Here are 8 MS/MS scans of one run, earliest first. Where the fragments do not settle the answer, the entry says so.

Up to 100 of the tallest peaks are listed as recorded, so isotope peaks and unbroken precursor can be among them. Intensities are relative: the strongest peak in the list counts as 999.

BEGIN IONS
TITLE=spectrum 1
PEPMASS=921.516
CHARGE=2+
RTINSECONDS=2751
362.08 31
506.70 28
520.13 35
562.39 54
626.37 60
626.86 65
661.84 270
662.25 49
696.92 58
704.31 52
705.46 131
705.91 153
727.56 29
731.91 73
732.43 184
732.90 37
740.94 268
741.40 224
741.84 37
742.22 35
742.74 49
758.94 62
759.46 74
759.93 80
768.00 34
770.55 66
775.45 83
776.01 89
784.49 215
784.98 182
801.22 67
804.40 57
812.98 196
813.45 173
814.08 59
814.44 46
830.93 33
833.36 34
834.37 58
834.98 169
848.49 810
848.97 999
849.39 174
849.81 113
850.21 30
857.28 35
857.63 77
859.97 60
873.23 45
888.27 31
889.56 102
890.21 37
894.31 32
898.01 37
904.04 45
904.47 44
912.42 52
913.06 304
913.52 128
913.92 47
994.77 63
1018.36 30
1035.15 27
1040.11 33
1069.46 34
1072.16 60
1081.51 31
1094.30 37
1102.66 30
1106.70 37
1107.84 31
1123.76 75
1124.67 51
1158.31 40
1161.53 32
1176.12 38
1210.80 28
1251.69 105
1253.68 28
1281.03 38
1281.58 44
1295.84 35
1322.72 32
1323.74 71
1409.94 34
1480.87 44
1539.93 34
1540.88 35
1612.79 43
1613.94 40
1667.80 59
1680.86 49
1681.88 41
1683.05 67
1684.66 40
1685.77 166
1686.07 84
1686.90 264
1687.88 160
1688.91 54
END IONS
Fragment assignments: 520.13 [y6] | 848.49 [y9 +EQA] | 562.39 [b3 +(+304.21)-GLS] | 994.77 [b4 +K(+304.21)] | 1123.76 [b5 +E] | 1251.69 [b6 +Q] | 1322.72 [b7 +A] | 661.84 [b7++] | 1409.94 [b8 +S] | 705.46 [b8++] | 784.49 [b10++ +AS] | 812.98 [b11++ +G] | 848.97 [b12++ +A] | 1106.70 [b5-NH3] | 740.94 [y12++ or b9++] | 1107.84 [b5-NH3 isotope] | 1124.67 [b5 isotope]
Shortlist:
- (+304.21)-GLSK(+304.21)EQASASGAQ	99%
Molecular formula: C65[13C]14H134N18[15N]4O27
Intensity explained: 37%
Observed mass: 1841.017 Da

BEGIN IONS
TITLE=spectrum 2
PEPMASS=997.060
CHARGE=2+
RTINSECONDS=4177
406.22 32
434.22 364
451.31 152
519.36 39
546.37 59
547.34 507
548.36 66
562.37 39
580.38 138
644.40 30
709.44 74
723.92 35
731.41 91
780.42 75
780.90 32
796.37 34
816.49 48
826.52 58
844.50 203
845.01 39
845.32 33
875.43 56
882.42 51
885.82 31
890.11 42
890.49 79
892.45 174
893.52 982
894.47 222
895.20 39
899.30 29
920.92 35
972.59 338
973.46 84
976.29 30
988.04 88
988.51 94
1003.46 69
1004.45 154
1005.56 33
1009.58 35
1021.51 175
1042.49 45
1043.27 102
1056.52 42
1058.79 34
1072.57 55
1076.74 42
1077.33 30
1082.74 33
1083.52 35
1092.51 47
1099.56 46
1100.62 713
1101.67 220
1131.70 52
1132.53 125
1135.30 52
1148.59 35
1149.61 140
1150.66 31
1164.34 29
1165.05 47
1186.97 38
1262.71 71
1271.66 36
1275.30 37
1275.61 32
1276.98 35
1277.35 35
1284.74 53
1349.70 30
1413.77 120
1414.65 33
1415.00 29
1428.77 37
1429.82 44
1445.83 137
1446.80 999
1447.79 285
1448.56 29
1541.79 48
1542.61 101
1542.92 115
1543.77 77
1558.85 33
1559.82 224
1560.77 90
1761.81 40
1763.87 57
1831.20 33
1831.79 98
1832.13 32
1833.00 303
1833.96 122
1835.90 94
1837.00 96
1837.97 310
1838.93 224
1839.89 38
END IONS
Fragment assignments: 451.31 [y1 +K(+304.21)] | 580.38 [y2 +Q(+0.98)] | 709.44 [y3 +E] | 796.37 [y4 +S] | 893.52 [y5 +P] | 1021.51 [y6 +Q] | 1149.61 [y7 +Q] | 1262.71 [y8 +L] | 1349.70 [y9 +S] | 1446.80 [y10 +P] | 723.92 [y10++] | 1559.82 [y11 +L] | 780.42 [y11++] | 434.22 [b1 +(+304.21)-E] | 547.34 [b2 +L] | 644.40 [b3 +P] | 731.41 [b4 +S] | 844.50 [b5 +L] | 972.59 [b6 +Q] | 1100.62 [b7 +Q] | 1284.74 [b9 +PS] | 1413.77 [b10 +E] | 562.37 [y2-H2O] | 875.43 [y5-H2O] | 1003.46 [y6-H2O] | 1004.45 [y6-NH3] | 1132.53 [y7-NH3] | 1428.77 [y10-H2O] | 1429.82 [y10-NH3] | 1541.79 [y11-H2O] | 826.52 [b5-H2O] | 1082.74 [b7-H2O] | 1083.52 [b7-NH3] | 406.22 [a1] | 519.36 [a2] | 816.49 [a5] | 1542.92 [b11 or y11-NH3] | 988.04 [precursor-H2O++] | 548.36 [b2 isotope] | 894.47 [y5 isotope] | 973.46 [b6 isotope] | 1005.56 [y6-NH3 isotope] | 1101.67 [b7 isotope] | 1150.66 [y7 isotope] | 1414.65 [b10 isotope] | 1447.79 [y10 isotope] | 1560.77 [y11 isotope]
Shortlist:
- (+304.21)-ELPSLQQPSEQ(+0.98)K(+304.21)	99%
Molecular formula: C75[13C]14H147N17[15N]4O29
Intensity explained: 68%
From protein: Extracellular matrix protein 1 (ECM1, A0A5K1UPK1)
Species: Macaca mulatta
Observed mass: 1992.105 Da

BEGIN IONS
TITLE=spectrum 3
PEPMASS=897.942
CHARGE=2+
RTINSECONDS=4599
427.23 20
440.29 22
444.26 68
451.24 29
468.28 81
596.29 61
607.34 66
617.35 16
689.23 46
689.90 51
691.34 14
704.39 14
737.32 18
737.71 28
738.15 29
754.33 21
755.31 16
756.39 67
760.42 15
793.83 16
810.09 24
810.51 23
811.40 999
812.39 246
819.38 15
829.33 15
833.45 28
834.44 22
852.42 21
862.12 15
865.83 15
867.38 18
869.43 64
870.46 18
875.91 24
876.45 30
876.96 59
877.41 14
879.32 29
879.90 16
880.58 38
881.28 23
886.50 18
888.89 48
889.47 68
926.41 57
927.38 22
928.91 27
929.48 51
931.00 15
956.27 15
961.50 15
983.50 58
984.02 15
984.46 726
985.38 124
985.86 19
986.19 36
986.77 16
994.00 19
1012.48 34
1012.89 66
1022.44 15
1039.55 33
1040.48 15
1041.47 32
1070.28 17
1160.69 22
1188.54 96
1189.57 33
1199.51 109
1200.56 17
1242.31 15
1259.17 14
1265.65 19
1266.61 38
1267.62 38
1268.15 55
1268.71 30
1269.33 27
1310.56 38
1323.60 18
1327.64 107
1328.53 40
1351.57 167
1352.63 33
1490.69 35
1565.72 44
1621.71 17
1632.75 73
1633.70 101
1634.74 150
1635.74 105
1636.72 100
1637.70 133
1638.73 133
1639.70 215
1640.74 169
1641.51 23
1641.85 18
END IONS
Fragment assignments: 444.26 [y4] | 607.34 [y5 +Y] | 754.33 [y6 +F] | 811.40 [y7 +G] | 926.41 [y8 +N(+0.98)] | 1039.55 [y9 +I] | 1199.51 [y10 +C(+57.02)] | 1327.64 [y11 +Q] | 468.28 [b1 +(+304.21)-Y] | 596.29 [b2 +Q] | 756.39 [b3 +C(+57.02)] | 869.43 [b4 +I] | 984.46 [b5 +N(+0.98)] | 1041.47 [b6 +G] | 1188.54 [b7 +F] | 1351.57 [b8 +Y] | 427.23 [y4-NH3] | 1310.56 [y11-NH3] | 852.42 [b4-NH3] | 440.29 [a1] | 888.89 [precursor-H2O++] | 812.39 [y7 isotope] | 870.46 [b4 isotope] | 927.38 [y8 isotope] | 985.38 [b5 isotope] | 1040.48 [y9 isotope] | 1189.57 [b7 isotope] | 1200.56 [y10 isotope] | 1328.53 [y11 isotope] | 1352.63 [b8 isotope]
Shortlist:
- (+304.21)-YQC(+57.02)IN(+0.98)GFYPATR	98%
Molecular formula: C75[13C]7H120N18[15N]2O23S
Intensity explained: 55%
Observed mass: 1793.869 Da

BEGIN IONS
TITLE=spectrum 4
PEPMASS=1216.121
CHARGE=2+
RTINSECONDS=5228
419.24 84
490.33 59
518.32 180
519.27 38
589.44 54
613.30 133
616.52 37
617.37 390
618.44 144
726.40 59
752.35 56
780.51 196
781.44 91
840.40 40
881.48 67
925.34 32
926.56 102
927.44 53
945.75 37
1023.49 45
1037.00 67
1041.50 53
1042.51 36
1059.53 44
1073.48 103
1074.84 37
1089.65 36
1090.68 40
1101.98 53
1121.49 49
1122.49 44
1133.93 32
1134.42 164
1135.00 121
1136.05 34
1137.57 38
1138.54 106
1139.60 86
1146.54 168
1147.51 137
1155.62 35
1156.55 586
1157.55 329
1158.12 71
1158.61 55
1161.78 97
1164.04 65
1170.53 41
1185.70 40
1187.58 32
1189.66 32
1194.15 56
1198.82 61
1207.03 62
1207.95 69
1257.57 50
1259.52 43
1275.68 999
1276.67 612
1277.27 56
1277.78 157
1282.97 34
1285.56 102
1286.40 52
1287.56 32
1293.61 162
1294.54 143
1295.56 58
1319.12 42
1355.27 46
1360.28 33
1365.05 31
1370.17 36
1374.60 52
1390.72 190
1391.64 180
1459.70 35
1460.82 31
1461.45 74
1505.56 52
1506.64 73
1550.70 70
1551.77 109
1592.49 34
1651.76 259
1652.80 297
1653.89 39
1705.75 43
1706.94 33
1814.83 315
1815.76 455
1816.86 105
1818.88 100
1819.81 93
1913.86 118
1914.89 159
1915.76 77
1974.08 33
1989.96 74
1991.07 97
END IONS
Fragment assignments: 613.30 [y6] | 726.40 [y7 +I] | 926.56 [y9 +SL] | 1089.65 [y10 +Y] | 1146.54 [y11 +G] | 1275.68 [y12 +E] | 1390.72 [y13 +N(+0.98)] | 1550.70 [y14 +C(+57.02)] | 1651.76 [y15 +T] | 1814.83 [y16 +Y] | 1913.86 [y17 +V] | 419.24 [b1 +(+304.21)-N] | 518.32 [b2 +V] | 617.37 [b3 +V] | 780.51 [b4 +Y] | 881.48 [b5 +T] | 1041.50 [b6 +C(+57.02)] | 1156.55 [b7 +N(+0.98)] | 1285.56 [b8 +E] | 1505.56 [b10 +GY] | 1705.75 [b12 +SL] | 1818.88 [b13 +I] | 1989.96 [b15 +GN] | 1023.49 [b6-H2O] | 1138.54 [b7-H2O] | 490.33 [a2] | 589.44 [a3] | 519.27 [b2 isotope] | 618.44 [b3 isotope] | 781.44 [b4 isotope] | 927.44 [y9 isotope] | 1042.51 [b6 isotope] | 1147.51 [y11 isotope] | 1157.55 [b7 isotope] | 1276.67 [y12 isotope] | 1286.40 [b8 isotope] | 1391.64 [y13 isotope] | 1652.80 [y15 isotope] | 1706.94 [b12 isotope] | 1819.81 [b13 isotope] | 1914.89 [y17 isotope] | 1991.07 [b15 isotope]
Shortlist:
- (+304.21)-NVVYTC(+57.02)N(+0.98)EGYSLIGNPVAR	99%
Molecular formula: C100[13C]7H168N26[15N]2O34S
Intensity explained: 64%
Observed mass: 2430.227 Da

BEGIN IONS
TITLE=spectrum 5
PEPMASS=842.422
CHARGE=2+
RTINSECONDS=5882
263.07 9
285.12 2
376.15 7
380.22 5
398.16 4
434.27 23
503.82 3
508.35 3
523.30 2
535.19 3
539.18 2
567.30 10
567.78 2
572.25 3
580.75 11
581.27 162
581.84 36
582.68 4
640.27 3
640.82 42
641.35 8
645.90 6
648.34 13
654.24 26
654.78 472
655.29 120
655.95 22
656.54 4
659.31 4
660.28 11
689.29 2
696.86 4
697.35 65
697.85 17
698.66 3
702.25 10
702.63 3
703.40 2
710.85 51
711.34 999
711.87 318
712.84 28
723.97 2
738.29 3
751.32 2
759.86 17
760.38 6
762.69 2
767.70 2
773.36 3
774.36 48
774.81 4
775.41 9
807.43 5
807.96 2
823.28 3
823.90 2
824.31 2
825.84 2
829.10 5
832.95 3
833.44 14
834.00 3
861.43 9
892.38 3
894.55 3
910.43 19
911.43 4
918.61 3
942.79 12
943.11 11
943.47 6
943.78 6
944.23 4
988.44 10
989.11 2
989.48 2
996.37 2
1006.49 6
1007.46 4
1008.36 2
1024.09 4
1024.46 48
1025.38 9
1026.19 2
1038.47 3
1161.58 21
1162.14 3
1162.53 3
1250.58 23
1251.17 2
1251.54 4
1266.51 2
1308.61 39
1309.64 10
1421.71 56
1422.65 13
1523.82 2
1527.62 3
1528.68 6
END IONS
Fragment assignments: 1250.58 [y10] | 434.27 [b1 +(+304.21)-E] | 774.36 [b4 +PQD] | 1024.46 [b6 +SY] | 1161.58 [b7 +H] | 581.27 [b7++] | 1308.61 [b8 +F] | 654.78 [b8++] | 1421.71 [b9 +L] | 711.34 [b9++] | 1025.38 [b6 isotope] | 1309.64 [b8 isotope] | 1422.65 [b9 isotope]
Shortlist:
- (+304.21)-EPQDSYHFLPF	99%
Molecular formula: C74[13C]7H111N15[15N]2O22
Intensity explained: 64%
From protein: Clusterin (CLU, A0A5F7ZJ02)
Species: Macaca mulatta
Observed mass: 1682.829 Da

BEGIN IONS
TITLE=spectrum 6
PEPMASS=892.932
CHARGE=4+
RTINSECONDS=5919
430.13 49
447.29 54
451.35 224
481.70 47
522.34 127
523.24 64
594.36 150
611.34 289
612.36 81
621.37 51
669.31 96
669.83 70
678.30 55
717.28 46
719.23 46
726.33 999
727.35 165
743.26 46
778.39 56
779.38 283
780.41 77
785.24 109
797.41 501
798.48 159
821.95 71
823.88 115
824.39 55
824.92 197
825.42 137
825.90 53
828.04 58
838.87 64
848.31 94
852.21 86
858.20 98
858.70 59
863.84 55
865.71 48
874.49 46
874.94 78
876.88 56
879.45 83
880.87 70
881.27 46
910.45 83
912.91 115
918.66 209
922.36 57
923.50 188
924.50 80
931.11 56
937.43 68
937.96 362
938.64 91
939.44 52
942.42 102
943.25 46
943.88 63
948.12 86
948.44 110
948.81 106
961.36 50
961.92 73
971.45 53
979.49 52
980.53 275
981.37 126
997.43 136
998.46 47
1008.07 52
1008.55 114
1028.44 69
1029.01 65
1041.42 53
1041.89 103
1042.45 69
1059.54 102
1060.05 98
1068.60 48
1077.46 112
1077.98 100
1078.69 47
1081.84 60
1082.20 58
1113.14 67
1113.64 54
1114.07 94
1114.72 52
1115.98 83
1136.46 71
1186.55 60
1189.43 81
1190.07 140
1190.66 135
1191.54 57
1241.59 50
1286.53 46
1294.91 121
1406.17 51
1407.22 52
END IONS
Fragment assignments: 451.35 [y1 +K(+304.21)] | 611.34 [y2 +C(+57.02)] | 726.33 [y3 +D] | 797.41 [y4 +A] | 910.45 [y5 +L] | 997.43 [y6 +S] | 1068.60 [y7 +A] | 823.88 [y12++] | 937.43 [y14++ +VQ] | 1115.98 [y17++ +LDE] | 1189.43 [y18++ +M(+15.99)] | 1294.91 [y20++ +PI] | 447.29 [b2 +(+304.21)-AA] | 594.36 [b3 +F] | 923.50 [b7] | 980.53 [b8 +G] | 1077.46 [b9 +P] | 1190.66 [b10 +I] | 979.49 [y6-H2O] | 779.38 [b5 or y4-H2O] | 1059.54 [y16++ or b9-H2O] | 612.36 [y2 isotope] | 727.35 [y3 isotope] | 798.48 [y4 isotope] | 924.50 [b7 isotope] | 981.37 [b8 isotope] | 998.46 [y6 isotope] | 1191.54 [b10 isotope]
Shortlist:
- (+304.21)-AAFGQGSGPIM(+15.99)LDEVQC(+57.02)MGTEASLADC(+57.02)K(+304.21) selected as M+1	75%
- (+304.21)-AAFGQGSGPIM(+15.99)LDEVQ(+0.98)C(+57.02)MGTEASLADC(+57.02)K(+304.21)	10%
- (+304.21)-AAFGQ(+0.98)GSGPIM(+15.99)LDEVQC(+57.02)MGTEASLADC(+57.02)K(+304.21)	10%
The 1 Da shift has two readings: isotope or deamidation.
Observed mass: 3567.699 Da (M+1 peak)

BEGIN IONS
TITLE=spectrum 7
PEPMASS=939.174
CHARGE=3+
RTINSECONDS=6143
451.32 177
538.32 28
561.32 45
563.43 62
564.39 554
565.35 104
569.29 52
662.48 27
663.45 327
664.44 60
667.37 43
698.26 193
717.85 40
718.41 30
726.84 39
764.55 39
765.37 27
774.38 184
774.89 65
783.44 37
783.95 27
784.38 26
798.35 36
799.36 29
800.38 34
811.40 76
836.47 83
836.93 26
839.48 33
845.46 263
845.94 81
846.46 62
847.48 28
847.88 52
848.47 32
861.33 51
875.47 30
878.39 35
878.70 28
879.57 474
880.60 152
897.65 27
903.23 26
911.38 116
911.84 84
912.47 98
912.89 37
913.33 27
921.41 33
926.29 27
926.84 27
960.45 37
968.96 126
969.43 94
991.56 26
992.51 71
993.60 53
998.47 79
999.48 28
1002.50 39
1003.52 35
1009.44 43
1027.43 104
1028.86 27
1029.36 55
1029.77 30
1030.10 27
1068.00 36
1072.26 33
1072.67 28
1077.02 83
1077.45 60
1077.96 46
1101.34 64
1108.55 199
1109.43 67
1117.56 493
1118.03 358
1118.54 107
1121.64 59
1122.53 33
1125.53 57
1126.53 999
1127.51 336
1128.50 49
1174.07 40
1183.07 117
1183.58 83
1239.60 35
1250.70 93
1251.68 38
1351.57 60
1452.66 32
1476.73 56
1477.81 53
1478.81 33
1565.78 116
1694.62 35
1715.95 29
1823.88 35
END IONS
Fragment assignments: 451.32 [y1 +K(+304.21)] | 564.39 [y2 +L] | 663.45 [y3 +V] | 764.55 [y4 +T] | 879.57 [y5 +N(+0.98)] | 1121.64 [y7 +EL] | 561.32 [y7++] | 1250.70 [y8 +E] | 845.46 [y12++] | 798.35 [b4] | 911.38 [b5 +L] | 998.47 [b6 +S] | 1351.57 [b9 +QPQ] | 1452.66 [b10 +T] | 726.84 [b10++] | 1565.78 [b11 +L] | 783.44 [b11++] | 847.88 [b12++ +E] | 1823.88 [b13 +E] | 968.96 [b14++ +L] | 1077.02 [b16++ +N(+0.98)T] | 1183.07 [b18++ +VL] | 836.47 [y12-H2O++] | 1108.55 [b7-H2O] | 774.38 [b11-H2O++] | 1117.56 [b17-H2O++] | 1126.53 [b7 or b17++] | 565.35 [y2 isotope] | 664.44 [y3 isotope] | 880.60 [y5 isotope] | 999.48 [b6 isotope] | 1109.43 [b7-H2O isotope] | 1122.53 [y7 isotope] | 1251.68 [y8 isotope]
Shortlist:
- (+304.21)-AFC(+57.02)DLSQPQTLEELN(+0.98)TVLK(+304.21)	95%
Molecular formula: C112[13C]14H205N25[15N]4O40S
Intensity explained: 59%
Observed mass: 2814.500 Da

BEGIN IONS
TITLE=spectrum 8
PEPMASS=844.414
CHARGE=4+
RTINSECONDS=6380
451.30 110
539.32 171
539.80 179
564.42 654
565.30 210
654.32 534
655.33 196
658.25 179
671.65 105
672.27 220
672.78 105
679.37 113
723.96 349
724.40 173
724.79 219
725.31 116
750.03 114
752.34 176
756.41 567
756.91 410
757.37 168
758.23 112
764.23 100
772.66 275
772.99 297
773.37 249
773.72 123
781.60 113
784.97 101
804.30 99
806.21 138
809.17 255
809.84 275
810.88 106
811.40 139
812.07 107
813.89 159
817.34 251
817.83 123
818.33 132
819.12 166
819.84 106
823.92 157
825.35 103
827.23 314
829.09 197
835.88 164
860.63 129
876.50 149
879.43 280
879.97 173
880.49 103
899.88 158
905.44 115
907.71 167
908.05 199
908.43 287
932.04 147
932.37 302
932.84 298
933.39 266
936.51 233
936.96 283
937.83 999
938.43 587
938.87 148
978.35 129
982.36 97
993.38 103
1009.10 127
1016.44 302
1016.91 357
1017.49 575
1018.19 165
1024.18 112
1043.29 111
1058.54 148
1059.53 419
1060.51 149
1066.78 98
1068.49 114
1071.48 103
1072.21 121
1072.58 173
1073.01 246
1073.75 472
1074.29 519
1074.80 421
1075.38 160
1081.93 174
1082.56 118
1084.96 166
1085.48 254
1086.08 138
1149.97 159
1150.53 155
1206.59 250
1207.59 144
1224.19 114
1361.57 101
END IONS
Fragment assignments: 451.30 [y1 +K(+304.21)] | 564.42 [y2 +L] | 679.37 [y3 +D] | 756.41 [y10++] | 813.89 [y11++ +D] | 879.43 [y12++ +M] | 936.51 [y13++ +N] | 1016.91 [y14++ +C(+57.02)] | 1084.96 [y15++ +H] | 723.96 [y15+++] | 539.32 [b2 +(+304.21)-SF] | 654.32 [b3 +N(+0.98)] | 817.34 [b4 +Y] | 1059.53 [b6 +IE] | 1206.59 [b7 +F] | 932.37 [b12++] | 937.83 [b20+++] | 565.30 [y2 isotope] | 655.33 [b3 isotope] | 1060.51 [b6 isotope] | 1207.59 [b7 isotope]
Shortlist:
- (+304.21)-SFN(+0.98)YIEFHC(+57.02)NMDGYVDRIEDLK(+304.21)	90%
Molecular formula: C138[13C]14H226N32[15N]4O46S2
Intensity explained: 31%
Observed mass: 3373.627 Da

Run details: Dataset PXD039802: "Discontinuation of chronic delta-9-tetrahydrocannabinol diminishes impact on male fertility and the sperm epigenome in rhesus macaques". Sample species: Macaca mulatta. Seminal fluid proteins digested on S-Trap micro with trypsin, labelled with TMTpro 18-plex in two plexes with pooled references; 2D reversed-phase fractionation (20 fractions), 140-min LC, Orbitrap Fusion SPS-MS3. Conditions of this sample: run type: fraction series; material: seminal fluid; mixed conditions: pre-THC, moderate THC, heavy THC and post-discontinuation samples plus pooled reference. Protease: trypsin. Source instrument: Orbitrap Fusion. Low-resolution MS/MS; allow 0.5 m/z on fragment masses.